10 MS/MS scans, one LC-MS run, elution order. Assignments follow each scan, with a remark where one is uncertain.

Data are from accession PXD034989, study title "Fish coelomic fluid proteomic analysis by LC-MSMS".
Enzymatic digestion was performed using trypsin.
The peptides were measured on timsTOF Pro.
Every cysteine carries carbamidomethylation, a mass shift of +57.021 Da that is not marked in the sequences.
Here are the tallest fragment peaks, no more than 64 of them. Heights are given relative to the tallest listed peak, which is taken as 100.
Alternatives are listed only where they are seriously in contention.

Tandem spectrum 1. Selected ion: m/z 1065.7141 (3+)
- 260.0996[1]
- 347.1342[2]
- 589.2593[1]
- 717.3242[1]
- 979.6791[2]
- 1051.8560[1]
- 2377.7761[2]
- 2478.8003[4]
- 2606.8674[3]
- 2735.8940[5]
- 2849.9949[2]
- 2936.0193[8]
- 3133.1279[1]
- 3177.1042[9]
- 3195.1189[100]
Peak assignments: y18^2+ = 1051.8560, y20 +CD = 2377.7761, y21 +T = 2478.8003, y22 +Q = 2606.8674, y23 +E = 2735.8940, y25 +SL = 2936.0193, b3 +CVS = 347.1342, b5 +LE = 589.2593, b6 +Q = 717.3242, precursor = 3195.1189
Candidates:
* CVSLEQTCDGVDHCGDGSDEM[Oxidation]CCTACR - highly likely

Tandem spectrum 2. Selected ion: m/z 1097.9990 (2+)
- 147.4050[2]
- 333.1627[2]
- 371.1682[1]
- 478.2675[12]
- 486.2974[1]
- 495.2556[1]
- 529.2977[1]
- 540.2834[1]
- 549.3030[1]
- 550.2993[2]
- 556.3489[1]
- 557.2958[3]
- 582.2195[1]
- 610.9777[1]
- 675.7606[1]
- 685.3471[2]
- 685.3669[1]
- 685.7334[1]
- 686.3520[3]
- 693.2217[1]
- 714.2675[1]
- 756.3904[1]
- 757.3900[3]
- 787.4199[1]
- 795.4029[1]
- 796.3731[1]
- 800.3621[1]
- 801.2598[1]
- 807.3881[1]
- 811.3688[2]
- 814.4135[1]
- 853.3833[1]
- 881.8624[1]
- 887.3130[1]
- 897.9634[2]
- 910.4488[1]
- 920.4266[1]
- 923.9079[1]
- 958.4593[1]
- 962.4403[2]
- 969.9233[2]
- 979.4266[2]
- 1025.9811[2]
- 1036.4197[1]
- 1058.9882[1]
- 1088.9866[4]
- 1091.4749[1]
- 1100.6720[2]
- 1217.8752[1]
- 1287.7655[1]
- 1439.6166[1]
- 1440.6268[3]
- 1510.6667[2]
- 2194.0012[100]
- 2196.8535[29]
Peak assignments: y4 = 478.2675, y5 +A = 549.3030, y7 +EE = 807.3881, y9 +GD = 979.4266, y15 = 1439.6166, y16 +A = 1510.6667, y21^2+ = 1025.9811, b6 = 557.2958, b7 +Q = 685.3471, b8 +A = 756.3904, b9-18 = 795.4029, b9-17 = 796.3731, a6 = 529.2977, precursor-18^2+ = 1088.9866
Candidates:
* SGLVAEQAGGSSTAGDEEAPAYK - highly likely

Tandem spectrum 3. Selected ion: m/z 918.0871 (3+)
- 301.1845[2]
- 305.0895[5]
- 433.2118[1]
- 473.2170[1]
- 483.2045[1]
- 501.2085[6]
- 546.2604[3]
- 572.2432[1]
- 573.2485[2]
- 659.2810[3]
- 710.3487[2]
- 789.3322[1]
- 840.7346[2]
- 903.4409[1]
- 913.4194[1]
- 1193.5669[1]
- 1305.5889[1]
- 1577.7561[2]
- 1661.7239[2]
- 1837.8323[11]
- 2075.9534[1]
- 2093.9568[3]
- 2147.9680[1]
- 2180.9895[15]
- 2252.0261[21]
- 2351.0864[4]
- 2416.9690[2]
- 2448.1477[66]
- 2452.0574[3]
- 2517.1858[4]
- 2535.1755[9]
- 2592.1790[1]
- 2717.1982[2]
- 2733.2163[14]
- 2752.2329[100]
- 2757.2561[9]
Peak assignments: y3 +PGK = 301.1845, y7^2+ = 433.2118, y9^2+ +PE = 546.2604, y12^2+ +LNT = 710.3487, y14 +GT = 1577.7561, y16^2+ +ID = 903.4409, y18 +QC = 2093.9568, y19 +S = 2180.9895, y20 +A = 2252.0261, y21 +V = 2351.0864, y22 +P = 2448.1477, y23 +S = 2535.1755, y24 +G = 2592.1790, b3 +CGS = 305.0895, b5 +PV = 501.2085, b6 +A = 572.2432, b7 +S = 659.2810, b16 = 1661.7239, b22 = 2452.0574, y18-18 = 2075.9534, y23-18 = 2517.1858, b5-18 = 483.2045, a5 = 473.2170, precursor = 2752.2329
Candidates:
* CGSPVASQCIDGTLNTPECFKEPGK - almost certain

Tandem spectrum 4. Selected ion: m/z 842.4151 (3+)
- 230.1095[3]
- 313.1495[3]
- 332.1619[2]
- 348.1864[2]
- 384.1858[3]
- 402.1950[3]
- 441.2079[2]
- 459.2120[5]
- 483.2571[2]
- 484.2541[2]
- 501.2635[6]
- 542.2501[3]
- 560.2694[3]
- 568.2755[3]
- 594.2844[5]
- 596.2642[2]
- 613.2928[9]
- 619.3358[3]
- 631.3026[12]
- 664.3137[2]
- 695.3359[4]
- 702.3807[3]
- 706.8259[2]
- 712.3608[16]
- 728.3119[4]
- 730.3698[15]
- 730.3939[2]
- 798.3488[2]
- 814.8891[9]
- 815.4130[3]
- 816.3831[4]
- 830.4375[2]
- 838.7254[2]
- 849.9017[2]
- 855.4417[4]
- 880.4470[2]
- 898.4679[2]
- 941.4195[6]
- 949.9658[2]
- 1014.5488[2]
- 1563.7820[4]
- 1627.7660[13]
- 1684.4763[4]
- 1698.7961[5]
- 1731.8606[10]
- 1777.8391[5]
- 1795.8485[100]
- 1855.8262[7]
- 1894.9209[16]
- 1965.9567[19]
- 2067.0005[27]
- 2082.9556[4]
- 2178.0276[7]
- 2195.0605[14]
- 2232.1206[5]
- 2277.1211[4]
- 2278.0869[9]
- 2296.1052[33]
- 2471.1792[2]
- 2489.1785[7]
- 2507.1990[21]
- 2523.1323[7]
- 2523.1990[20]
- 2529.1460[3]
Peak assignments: y6 = 728.3119, y9 +GGV = 941.4195, y15 = 1627.7660, y16 +A = 1698.7961, y16^2+ = 849.9017, y17 +P = 1795.8485, y18 +V = 1894.9209, y19 +A = 1965.9567, y21 +QT = 2195.0605, y22 +T = 2296.1052, b2 +TQ = 230.1095, b5 +TQT = 560.2694, b6 +A = 631.3026, b7 +V = 730.3698, b9 +PA = 898.4679, b21 = 2067.0005, y6-64 = 664.3137, y13-17^2+ = 706.8259, y17-64 = 1731.8606, y17-18 = 1777.8391, y21-17 = 2178.0276, y22-64 = 2232.1206, y22-18 = 2278.0869, b3-18 = 313.1495, b4-18 = 441.2079, b5-18 = 542.2501, b6-18 = 613.2928, b7-18 = 712.3608, b9-18 = 880.4470, a7 = 702.3807, internal APTN = 384.1858, internal TQTA = 402.1950
Candidates:
* TQTQTAVPAPTNLNFGGVGPDHM[Oxidation]R - highly likely

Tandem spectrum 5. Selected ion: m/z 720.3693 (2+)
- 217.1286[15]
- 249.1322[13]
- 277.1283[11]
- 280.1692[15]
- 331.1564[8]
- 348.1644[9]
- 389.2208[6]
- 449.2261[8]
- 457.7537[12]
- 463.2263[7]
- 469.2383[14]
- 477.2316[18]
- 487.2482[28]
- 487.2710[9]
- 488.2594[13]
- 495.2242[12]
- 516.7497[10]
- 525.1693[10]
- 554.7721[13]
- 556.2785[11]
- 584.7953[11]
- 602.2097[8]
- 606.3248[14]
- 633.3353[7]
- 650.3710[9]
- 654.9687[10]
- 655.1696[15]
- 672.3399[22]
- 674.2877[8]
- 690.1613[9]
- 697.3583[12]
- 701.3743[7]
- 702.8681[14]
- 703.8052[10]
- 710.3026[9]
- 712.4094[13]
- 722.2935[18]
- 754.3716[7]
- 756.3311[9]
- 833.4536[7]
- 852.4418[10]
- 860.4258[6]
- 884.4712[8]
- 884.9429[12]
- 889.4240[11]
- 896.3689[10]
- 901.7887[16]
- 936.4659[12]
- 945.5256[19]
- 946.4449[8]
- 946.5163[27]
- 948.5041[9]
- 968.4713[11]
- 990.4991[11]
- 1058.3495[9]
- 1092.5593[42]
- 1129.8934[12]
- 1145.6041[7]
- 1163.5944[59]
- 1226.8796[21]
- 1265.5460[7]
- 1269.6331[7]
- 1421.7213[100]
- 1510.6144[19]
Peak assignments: y4 = 487.2482, y6 +LT = 701.3743, y9 +FPF = 1092.5593, y10 +A = 1163.5944, b2 +[Acetyl]-PH = 277.1283, b3 +A = 348.1644, b4 +F = 495.2242, b7 +PFL = 852.4418, y4-18 = 469.2383, y10-18 = 1145.6041, b4-18 = 477.2316, a2 = 249.1322
Candidates:
* [Acetyl]-PHAFPFLTPDQK - highly likely

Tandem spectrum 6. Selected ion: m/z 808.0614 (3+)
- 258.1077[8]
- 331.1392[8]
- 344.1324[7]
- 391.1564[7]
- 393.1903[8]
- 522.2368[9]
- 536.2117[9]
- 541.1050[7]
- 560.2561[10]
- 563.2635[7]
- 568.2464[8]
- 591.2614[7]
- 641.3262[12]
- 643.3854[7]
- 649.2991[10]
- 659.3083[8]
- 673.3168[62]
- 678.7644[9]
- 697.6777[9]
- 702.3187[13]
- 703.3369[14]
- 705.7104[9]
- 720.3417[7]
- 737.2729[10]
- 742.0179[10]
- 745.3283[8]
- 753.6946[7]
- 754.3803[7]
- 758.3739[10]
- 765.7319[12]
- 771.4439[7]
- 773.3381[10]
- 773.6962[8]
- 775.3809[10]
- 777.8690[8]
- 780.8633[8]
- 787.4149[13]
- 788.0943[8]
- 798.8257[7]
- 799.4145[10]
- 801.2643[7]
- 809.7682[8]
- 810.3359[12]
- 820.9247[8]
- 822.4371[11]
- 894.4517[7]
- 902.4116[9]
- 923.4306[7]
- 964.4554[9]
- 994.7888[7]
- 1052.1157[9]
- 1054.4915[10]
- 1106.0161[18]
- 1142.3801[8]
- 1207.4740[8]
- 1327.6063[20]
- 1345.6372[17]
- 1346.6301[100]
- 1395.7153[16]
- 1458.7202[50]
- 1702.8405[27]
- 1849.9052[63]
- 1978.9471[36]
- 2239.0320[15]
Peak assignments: y3 +AM[Oxidation]R = 393.1903, y4 +E = 522.2368, y10^2+ = 568.2464, y12 +PI = 1345.6372, y12^2+ = 673.3168, y13 +L = 1458.7202, y15 +MI = 1702.8405, y16 +F = 1849.9052, y17 +E = 1978.9471, b6 = 720.3417, b8 +MI = 964.4554, y7-18 = 902.4116, y12-18 = 1327.6063, b6-18 = 702.3187
Candidates:
* LAMQEFMILPIGASNFHEAM[Oxidation]R - highly likely

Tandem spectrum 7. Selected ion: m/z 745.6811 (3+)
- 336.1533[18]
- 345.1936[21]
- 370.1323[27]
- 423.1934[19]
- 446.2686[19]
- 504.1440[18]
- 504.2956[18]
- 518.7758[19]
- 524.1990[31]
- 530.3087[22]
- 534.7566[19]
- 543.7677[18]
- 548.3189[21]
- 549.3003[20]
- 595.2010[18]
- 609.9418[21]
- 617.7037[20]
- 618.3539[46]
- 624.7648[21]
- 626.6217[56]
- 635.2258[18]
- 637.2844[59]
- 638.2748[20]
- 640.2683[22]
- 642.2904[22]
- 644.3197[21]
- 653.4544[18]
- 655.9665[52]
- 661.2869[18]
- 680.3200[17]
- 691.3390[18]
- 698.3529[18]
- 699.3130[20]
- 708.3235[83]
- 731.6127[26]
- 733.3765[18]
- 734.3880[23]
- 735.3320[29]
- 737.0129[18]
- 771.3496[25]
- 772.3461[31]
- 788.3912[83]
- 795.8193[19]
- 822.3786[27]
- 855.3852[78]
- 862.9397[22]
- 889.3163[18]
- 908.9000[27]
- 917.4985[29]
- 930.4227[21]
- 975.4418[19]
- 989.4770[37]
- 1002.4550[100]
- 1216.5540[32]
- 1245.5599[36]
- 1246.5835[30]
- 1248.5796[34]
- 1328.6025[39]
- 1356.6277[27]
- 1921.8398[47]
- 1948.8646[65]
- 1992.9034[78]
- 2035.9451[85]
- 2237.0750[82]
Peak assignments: y4 = 524.1990, y5 +L = 637.2844, y6 +A = 708.3235, y7 +F = 855.3852, y8 +F = 1002.4550, y10 +PF = 1246.5835, b9 = 989.4770, y6-64 = 644.3197, y11-18 = 1356.6277, b11-17 = 1216.5540, internal SFT = 336.1533
Candidates:
* SNPSFTLNQPFFFALM[Oxidation]DDK - highly likely

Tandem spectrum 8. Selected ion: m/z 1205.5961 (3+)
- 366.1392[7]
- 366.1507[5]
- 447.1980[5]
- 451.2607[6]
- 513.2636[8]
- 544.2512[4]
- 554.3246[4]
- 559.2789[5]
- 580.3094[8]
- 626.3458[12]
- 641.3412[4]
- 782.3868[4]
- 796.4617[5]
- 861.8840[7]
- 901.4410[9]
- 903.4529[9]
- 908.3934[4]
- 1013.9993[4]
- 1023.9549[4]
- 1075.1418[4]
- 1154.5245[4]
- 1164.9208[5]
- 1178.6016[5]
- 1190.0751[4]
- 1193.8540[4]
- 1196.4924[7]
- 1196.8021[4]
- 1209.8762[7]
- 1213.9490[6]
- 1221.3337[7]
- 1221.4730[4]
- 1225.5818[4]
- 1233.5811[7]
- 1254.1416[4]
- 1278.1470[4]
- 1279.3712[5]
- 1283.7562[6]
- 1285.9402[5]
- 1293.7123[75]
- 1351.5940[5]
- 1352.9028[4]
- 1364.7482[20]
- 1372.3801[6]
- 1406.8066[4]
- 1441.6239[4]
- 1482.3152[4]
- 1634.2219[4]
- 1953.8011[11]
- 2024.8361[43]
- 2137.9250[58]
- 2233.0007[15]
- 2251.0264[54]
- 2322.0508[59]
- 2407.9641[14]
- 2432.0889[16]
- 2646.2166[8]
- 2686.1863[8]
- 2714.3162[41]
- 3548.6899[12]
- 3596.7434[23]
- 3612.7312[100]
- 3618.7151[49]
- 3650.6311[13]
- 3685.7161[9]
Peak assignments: y3 +YLR = 451.2607, y4 +E = 580.3094, y10 = 1293.7123, y11 +A = 1364.7482, y23 = 2714.3162, b5 = 513.2636, b6 +L = 626.3458, b8 +QM[Oxidation] = 901.4410, b17 = 1953.8011, b18 +A = 2024.8361, b19 +L = 2137.9250, b21 +LA = 2322.0508, b24 +PNI = 2646.2166, b20-18 = 2233.0007
Candidates:
* NLDGLLQM[Oxidation]PYGCGEQNM[Oxidation]ALLAPNIYILEYLR - highly likely

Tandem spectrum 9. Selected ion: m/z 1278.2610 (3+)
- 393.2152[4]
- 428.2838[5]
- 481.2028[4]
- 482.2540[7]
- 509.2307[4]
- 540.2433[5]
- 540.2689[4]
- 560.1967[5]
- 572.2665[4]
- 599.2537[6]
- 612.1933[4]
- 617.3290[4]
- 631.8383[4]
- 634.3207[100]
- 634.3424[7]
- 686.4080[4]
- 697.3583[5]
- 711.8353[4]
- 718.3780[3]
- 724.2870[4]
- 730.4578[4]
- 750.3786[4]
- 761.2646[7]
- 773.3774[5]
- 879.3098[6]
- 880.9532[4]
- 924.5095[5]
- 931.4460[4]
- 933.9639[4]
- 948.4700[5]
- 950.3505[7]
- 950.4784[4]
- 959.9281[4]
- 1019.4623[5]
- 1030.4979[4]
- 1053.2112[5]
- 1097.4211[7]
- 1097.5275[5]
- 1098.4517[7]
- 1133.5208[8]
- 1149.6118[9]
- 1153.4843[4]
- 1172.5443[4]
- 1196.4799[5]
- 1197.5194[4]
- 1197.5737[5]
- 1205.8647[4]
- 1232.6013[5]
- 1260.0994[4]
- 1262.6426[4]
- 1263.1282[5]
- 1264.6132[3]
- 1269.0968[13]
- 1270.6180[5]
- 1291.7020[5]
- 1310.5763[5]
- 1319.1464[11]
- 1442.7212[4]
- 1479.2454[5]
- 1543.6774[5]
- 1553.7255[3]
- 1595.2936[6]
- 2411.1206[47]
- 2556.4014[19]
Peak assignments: y3 +M[Oxidation]VK = 393.2152, y6 +PGS = 634.3207, y9 +NSL = 948.4700, y12 +QSV = 1262.6426, y22 = 2411.1206, y24^2+ +LI = 1319.1464, b6 = 560.1967, b9 +SMT = 879.3098, b10 +A = 950.3505, b11 +F = 1097.4211, b12 +V = 1196.4799, y9-17 = 931.4460
Candidates:
* GSDNDASMTAFVLIAM[Oxidation]QEASLLCEQSVNSLPGSM[Oxidation]VK - highly likely

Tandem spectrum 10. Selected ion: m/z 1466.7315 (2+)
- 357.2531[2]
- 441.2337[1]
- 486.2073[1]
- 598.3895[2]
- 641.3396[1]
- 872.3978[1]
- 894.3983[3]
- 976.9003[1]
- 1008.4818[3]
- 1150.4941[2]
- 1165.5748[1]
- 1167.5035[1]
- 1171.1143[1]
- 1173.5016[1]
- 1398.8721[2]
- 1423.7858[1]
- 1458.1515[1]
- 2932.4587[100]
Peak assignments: y3 +LPK = 357.2531, y5 +LQ = 598.3895, b7 = 894.3983, b9 +LC = 1167.5035, b9-17 = 1150.4941, precursor = 2932.4587
Candidates:
* TDTYNWLLCPTGEALIEEVELQLPK - about even